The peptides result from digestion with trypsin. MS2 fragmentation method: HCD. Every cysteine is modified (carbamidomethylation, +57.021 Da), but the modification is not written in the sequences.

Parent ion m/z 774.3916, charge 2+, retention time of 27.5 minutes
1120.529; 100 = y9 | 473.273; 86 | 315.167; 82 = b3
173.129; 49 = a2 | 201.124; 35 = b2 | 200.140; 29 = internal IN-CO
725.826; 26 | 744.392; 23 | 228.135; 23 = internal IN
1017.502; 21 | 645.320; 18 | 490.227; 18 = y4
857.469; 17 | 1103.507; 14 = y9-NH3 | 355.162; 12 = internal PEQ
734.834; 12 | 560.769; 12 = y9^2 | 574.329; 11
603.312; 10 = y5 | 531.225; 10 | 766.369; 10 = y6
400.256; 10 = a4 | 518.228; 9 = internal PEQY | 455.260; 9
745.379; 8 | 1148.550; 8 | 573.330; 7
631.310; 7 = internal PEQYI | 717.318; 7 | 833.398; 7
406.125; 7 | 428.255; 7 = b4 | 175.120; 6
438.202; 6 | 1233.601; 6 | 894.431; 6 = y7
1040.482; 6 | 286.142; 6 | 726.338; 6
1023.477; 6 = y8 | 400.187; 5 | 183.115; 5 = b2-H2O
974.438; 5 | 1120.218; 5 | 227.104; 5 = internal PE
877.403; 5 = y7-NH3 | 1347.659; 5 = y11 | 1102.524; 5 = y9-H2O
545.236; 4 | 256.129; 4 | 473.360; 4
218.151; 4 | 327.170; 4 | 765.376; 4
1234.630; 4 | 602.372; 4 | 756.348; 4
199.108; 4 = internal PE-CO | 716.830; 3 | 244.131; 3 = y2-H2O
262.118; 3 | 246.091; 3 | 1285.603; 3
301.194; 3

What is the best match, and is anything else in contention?
SINIPEQYINNDK - 0.99

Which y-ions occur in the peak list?
y4, y5, y6, y7, y8, y9 and y11.

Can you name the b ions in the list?
b2, b3 and b4.

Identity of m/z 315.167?
That peak, m/z 315.167, is b3: the first 3 residues (SIN), charge 1+.